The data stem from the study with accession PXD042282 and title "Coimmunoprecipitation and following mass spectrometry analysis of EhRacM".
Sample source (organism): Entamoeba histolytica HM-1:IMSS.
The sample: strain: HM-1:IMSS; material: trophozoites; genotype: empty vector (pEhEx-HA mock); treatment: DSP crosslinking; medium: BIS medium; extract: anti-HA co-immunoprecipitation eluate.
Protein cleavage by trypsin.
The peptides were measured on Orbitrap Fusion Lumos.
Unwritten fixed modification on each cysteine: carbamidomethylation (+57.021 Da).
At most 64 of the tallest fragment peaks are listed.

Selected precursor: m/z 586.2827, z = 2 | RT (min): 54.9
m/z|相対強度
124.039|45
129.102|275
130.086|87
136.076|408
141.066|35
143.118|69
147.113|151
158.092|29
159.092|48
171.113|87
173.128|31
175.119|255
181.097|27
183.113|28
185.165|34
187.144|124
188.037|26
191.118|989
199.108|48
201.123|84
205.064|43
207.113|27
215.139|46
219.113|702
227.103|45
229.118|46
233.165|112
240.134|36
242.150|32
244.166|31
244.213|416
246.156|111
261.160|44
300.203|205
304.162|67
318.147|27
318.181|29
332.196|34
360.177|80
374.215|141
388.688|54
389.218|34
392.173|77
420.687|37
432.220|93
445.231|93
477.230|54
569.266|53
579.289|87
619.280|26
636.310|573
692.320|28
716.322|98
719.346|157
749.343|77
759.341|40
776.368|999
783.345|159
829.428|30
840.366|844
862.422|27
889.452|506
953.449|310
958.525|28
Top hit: AFLGM(ox)GFQER
Probability correct: 99%
Mods: oxidation on M5
Calculated mass: 1170.5492 Da
Error: +1.4 ppm
Explained intensity: 69%
Bond coverage: 8 of 9
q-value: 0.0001
Source protein: NECAP PHear domain-containing protein (EHI_007350, C4M7C6)
Taxon: Entamoeba histolytica
Order not fixed by the main ion series: A1-F2
Matched peaks: {"LG-CO internal": 143.118, "y1-NH3+": 158.092, "LG internal": 171.113, "y1+": 175.119, "a2+": 191.118, "GM(ox) internal": 205.064, "b2+": 219.113, "FL-CO internal": 233.165, "FL internal": 261.160, "y2+": 304.162, "LGM(ox) internal": 318.147, "FLG internal": 318.181, "b3+": 332.196, "y6-CH4SO++": 360.177, "y7-CH4SO++": 388.688, "b4+": 389.218, "y6++": 392.173, "y7++": 420.687, "y3+": 432.220, "y8-CH4SO++": 445.231, "y8++": 477.230, "y4+": 579.289, "y5-NH3+": 619.280, "y5+": 636.310, "y6-CH4SO+": 719.346, "y7-CH4SO+": 776.368, "y6+": 783.345, "y7+": 840.366, "y8-CH4SO+": 889.452, "y8+": 953.449}